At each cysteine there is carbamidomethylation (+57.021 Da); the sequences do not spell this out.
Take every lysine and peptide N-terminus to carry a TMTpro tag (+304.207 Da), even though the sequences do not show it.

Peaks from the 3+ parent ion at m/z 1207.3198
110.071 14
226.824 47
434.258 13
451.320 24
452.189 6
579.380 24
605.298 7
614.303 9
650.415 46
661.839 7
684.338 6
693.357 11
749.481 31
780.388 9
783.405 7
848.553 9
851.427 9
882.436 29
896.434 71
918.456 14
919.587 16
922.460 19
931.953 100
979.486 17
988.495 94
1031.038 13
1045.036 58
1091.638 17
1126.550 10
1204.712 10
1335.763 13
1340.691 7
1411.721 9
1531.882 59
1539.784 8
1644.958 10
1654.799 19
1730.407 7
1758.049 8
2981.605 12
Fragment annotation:
- y1 +K, 451.320
- y2 +Q, 579.380
- y3 +A, 650.415
- y4 +V, 749.481
- y5 +V, 848.553
- y6 +A, 919.587
- y8 +GD, 1091.638
- y9 +L, 1204.712
- y10 +M, 1335.763
- y12 +PV, 1531.882
- y13 +I, 1644.958
- y14 +I, 1758.049
- b1 +E, 434.258
- b3 +QM, 693.357
- b4 +S, 780.388
- b5 +A, 851.427
- b6 +A, 922.460
- b7 +G, 979.486
- b8 +F, 1126.550
- b10 +TL, 1340.691
- b11 +A, 1411.721
- b13 +GA, 1539.784
- b14 +D, 1654.799
- b15²⁺ +H, 896.434
- b16²⁺ +A, 931.953
- b17²⁺ +I, 988.495
- b18²⁺ +I, 1045.036
- imm. H, 110.071
Peptide: EQMSAAGFTLAGADHAIIPVMLGDAVVAQK
Assignment confidence: 0.99
Chemical formula: C148[13C]14H265N37[15N]4O47S2 | Theoretical neutral mass: 3618.9399 Da | Explained intensity: 82% | Cleavages seen: 24 of 29 | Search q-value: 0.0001 | Observed mass: 3618.938 Da | Residues whose order the peaks leave open: Q2-M3, T9-L10, G12-A13, P19-V20, G23-D24

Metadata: Proteolytic enzyme: trypsin. The instrument in this experiment was Orbitrap Fusion Lumos.